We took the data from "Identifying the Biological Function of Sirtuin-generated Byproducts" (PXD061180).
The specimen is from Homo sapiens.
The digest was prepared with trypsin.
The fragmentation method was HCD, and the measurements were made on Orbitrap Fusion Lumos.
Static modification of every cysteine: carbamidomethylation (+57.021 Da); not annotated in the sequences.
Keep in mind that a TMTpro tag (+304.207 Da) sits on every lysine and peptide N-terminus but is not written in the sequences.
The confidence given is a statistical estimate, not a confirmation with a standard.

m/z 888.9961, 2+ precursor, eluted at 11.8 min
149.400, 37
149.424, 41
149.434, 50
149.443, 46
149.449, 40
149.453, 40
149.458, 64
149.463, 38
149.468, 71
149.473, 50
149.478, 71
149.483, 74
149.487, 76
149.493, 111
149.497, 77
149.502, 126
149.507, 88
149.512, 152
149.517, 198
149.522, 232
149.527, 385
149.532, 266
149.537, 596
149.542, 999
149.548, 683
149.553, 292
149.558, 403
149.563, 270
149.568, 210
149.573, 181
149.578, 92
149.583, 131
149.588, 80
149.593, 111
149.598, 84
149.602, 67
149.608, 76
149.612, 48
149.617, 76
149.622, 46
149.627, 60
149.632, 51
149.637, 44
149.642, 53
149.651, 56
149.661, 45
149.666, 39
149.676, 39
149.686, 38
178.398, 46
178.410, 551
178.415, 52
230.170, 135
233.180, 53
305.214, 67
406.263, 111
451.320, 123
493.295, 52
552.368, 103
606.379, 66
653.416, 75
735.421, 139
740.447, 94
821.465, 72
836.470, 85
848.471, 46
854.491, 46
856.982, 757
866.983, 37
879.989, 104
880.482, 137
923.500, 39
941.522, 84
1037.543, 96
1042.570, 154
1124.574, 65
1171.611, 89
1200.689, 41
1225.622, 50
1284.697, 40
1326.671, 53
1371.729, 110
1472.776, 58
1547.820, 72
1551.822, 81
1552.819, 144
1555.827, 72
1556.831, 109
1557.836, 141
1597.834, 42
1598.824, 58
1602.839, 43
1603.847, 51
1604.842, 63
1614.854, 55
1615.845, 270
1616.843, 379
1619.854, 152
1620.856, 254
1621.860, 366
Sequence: TSLETSNSTTK, probable
Modifications: only the fixed ones
Molecular formula: C62[13C]14H131N15[15N]4O28
Theoretical neutral mass: 1775.9762 Da
Precursor mass error: +0.8 ppm
Explained intensity: 15%
Cleavages seen: 10 of 10
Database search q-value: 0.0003
Fragment annotation:
  305.21 intact tag
  406.26 b1
  451.32 y1
  493.30 b2
  552.37 y2
  606.38 b3
  653.42 y3
  735.42 b4
  740.45 y4
  836.47 b5
  854.49 y5
  879.99 parent-18^2+
  880.48 parent-17^2+
  923.50 b6
  941.52 y6
  1037.54 b7
  1042.57 y7
  1124.57 b8
  1171.61 y8
  1225.62 b9
  1284.70 y9
  1326.67 b10
  1371.73 y10